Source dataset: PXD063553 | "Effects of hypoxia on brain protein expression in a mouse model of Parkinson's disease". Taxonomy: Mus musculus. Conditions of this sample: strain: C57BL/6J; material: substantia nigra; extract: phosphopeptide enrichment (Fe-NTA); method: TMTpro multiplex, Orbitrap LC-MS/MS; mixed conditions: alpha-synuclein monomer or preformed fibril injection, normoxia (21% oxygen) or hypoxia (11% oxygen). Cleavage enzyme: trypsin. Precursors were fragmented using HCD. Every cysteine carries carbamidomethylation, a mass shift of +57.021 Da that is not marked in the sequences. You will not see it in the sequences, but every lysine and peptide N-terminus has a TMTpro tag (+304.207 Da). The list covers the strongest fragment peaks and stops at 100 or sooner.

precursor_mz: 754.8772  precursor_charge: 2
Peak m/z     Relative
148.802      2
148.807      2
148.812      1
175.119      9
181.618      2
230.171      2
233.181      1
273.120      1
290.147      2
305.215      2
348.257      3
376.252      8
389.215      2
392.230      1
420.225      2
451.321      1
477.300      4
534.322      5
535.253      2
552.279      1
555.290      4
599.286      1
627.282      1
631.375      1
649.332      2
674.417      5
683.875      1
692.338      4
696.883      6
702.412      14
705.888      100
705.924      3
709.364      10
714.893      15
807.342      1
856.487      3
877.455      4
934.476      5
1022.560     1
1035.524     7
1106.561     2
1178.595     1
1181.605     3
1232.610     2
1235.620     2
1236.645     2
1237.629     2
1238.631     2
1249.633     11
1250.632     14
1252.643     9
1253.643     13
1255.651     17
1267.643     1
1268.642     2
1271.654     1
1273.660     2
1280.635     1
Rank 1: ATGPAPGPS(ph)VDR
Confidence: 99%
Also possible: none found
Modified residues: phosphorylation on S9 | Error: +2.8 ppm | Explained intensity: 59% | Bonds covered: 9 of 11 | Protein: Microtubule-associated protein 6 (Map6, Q7TSJ2) | Protein's organism: Mus musculus | Measured neutral mass: 1507.740 Da
Matched peaks:
y1 175.119
y2-NH3 273.120
y2 290.147
intact tag 305.215
a1 348.257
b1 376.252
y3 389.215
internal PAPGP 420.225
b2 477.300
b3 534.322
y5-H3PO4 555.290
b4 631.375
a5 674.417
b5 702.412
prec-H3PO4++ 705.888
y7-H3PO4 709.364
y7 807.342
b7 856.487
y9-H3PO4 877.455
y10-H3PO4 934.476
b9-H3PO4 1022.560
y11-H3PO4 1035.524